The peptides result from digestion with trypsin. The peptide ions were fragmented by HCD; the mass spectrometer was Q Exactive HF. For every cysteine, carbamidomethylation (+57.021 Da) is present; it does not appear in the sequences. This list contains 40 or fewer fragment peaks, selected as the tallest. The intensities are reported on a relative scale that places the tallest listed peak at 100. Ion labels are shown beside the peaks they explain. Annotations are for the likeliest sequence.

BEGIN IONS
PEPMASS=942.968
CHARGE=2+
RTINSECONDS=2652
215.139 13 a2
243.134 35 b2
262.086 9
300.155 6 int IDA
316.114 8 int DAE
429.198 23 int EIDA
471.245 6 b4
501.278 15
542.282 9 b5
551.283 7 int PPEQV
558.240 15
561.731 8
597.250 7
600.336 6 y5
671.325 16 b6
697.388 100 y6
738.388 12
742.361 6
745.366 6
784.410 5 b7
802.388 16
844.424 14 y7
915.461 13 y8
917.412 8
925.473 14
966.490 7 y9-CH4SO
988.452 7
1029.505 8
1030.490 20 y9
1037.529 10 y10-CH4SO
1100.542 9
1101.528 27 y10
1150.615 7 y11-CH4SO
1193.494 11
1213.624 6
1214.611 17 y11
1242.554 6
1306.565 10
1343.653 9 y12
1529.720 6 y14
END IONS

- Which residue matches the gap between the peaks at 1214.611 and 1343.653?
  The residue matching the gap of 129.042 is glutamate (E), residue mass 129.043.

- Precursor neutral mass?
  (m/z − 1.00728) × 2 = 1883.921 Da.

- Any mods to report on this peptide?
  Yes, the peptide is modified: deamidation on N9 and oxidation on M11.

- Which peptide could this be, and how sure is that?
  IEIDAELAN[Deamidated]AM[Oxidation]PPEQVK (0.98)

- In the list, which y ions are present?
  y5, y6, y7, y8, y9, y10, y11, y12 and y14.

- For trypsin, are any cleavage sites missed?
  None.

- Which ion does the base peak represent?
  That peak, m/z 697.388, is y6: the last 6 residues (PPEQVK), charge 1+.